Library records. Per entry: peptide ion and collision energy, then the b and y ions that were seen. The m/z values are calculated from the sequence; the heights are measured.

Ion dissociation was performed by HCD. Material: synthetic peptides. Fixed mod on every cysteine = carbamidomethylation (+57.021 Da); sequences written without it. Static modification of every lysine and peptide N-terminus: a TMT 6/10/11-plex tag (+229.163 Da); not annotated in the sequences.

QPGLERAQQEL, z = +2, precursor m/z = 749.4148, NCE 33
132.102 10 = y1
358.229 999 = b1
389.203 20 = y3
455.769 60 = b6²⁺
491.288 20 = b7²⁺
555.317 40 = b8²⁺
570.804 30 = y10²⁺
619.346 110 = b9²⁺
625.387 40 = b4
683.867 260 = b10²⁺
744.400 60 = y6
754.430 70 = b5
873.442 10 = y7
1043.548 20 = y9
1140.601 809 = y10

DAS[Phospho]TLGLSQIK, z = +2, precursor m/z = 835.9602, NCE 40
345.197 899 = b1
376.276 999 = y1
416.234 340 = b2
489.360 360 = y2
617.418 150 = y3
704.450 290 = y4
817.534 70 = y5
874.556 240 = y6
987.640 70 = y7
1088.688 50 = y8

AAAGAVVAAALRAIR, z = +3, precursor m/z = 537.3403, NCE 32
175.119 779 = y1
301.207 150 = b1
359.240 110 = y3
372.244 70 = b2
385.753 210 = y7²⁺
421.272 160 = y8²⁺
443.282 50 = b3
470.806 70 = y9²⁺
500.303 80 = b4
571.340 509 = b5
584.370 100 = y12²⁺
619.888 90 = y13²⁺
626.390 100 = b12²⁺
628.425 60 = y5
655.407 320 = y14²⁺
661.909 240 = b13²⁺
670.409 699 = b6
718.451 999 = b14²⁺
770.500 110 = y7
841.537 60 = y8

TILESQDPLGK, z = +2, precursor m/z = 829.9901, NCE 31
331.218 100 = b1
376.276 67 = y1
433.297 100 = y2
444.302 133 = b2
557.386 133 = b3
643.434 999 = y4
686.429 200 = b4
758.461 100 = y5
773.461 67 = b5
901.519 67 = b6
973.552 133 = y7
1016.546 733 = b7
1102.594 100 = y8
1215.678 100 = y9
1226.683 33 = b9
1328.762 67 = y10

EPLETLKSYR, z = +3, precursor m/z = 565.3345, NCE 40
175.119 480 = y1
338.182 60 = y2
359.213 779 = b1
391.740 30 = y4²⁺
425.214 80 = y3
448.282 50 = y5²⁺
456.266 200 = b2
498.806 190 = y6²⁺
563.327 60 = y7²⁺
569.350 250 = b3
619.869 60 = y8²⁺
635.395 190 = b7²⁺
668.395 999 = y9²⁺
678.911 90 = b8²⁺
698.392 260 = b4
760.442 110 = b9²⁺
782.472 70 = y4
799.440 140 = b5
895.556 40 = y5
912.524 70 = b6
996.604 70 = y6
1125.646 110 = y7
1238.731 50 = y8
1335.783 90 = y9

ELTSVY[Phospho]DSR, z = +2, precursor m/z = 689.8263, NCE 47
175.119 360 = y1
262.151 999 = y2
359.213 410 = b1
377.178 30 = y3
472.297 150 = b2
573.345 110 = b3
620.208 20 = y4
660.377 200 = b4
759.445 40 = b5
806.308 20 = y6
907.356 10 = y7
1020.440 10 = y8

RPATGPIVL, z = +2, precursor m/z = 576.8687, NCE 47
132.102 60 = y1
231.170 70 = y2
328.208 60 = b4²⁺
344.254 260 = y3
356.719 490 = b5²⁺
386.271 210 = b1
405.245 999 = b6²⁺
461.787 110 = b7²⁺
483.324 20 = b2
511.321 10 = b8²⁺
554.361 30 = b3
655.409 30 = b4
670.413 10 = y7
712.430 330 = b5
767.466 20 = y8
809.483 50 = b6
922.567 50 = b7